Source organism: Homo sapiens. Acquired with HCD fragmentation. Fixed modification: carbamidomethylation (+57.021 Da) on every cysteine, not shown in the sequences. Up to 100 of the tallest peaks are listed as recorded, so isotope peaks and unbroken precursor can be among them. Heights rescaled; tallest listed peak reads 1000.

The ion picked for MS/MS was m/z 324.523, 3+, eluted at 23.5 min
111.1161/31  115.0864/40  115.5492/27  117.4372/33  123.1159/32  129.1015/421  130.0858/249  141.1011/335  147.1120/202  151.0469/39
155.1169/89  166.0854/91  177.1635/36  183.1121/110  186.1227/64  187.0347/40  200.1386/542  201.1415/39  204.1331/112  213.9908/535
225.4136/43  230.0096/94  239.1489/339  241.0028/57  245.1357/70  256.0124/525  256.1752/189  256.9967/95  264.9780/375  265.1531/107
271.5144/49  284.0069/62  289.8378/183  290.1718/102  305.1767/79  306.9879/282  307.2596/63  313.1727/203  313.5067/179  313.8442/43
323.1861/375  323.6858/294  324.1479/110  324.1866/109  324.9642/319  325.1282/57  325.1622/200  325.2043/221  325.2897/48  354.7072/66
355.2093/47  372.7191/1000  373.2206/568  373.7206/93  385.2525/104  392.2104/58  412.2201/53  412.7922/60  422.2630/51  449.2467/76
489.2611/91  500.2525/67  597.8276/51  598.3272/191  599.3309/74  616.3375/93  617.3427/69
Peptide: NIVRPSTGK
ID confidence: 0.99
Intensity explained: 33% | Cleavages seen: 6 of 8 | Species: Homo sapiens | Residues whose order the peaks leave open: N1-I2, V3-R4
Annotated peaks: 147.11 is y1, 204.13 is y2, 305.18 is y3, 392.21 is y4, 489.26 is y5, 245.14 is y5 2+, 372.72 is y7 2+, 129.10 is y1-H2O, 130.09 is y1-NH3, 186.12 is y2-H2O, 200.14 is a2, 201.14 is a2 M+1, 373.22 is y7 2+ M+1, 373.72 is y7 2+ M+2